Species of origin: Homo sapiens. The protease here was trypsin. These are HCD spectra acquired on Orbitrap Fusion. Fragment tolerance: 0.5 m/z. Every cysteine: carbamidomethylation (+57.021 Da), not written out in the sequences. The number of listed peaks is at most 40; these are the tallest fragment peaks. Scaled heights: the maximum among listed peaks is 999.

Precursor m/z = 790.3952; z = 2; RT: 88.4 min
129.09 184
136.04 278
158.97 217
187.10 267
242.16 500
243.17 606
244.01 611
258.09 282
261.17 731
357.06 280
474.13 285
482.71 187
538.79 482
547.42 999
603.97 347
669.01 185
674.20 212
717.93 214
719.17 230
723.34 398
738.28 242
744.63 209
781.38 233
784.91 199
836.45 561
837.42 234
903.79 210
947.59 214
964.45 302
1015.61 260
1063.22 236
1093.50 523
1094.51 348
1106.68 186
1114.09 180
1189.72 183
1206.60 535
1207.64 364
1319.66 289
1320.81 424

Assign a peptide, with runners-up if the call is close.
HQNQNTIQELLQN, 0.99

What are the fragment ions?
261.17 y2; 723.34 b6; 836.45 b7; 964.45 b8; 482.71 b8(2+); 1093.50 b9; 547.42 b9(2+); 1206.60 b10; 603.97 b10(2+); 1319.66 b11; 243.17 y2-H2O; 781.38 precursor-H2O(2+); 837.42 b7 iso1; 1094.51 b9 iso1; 1207.64 b10 iso1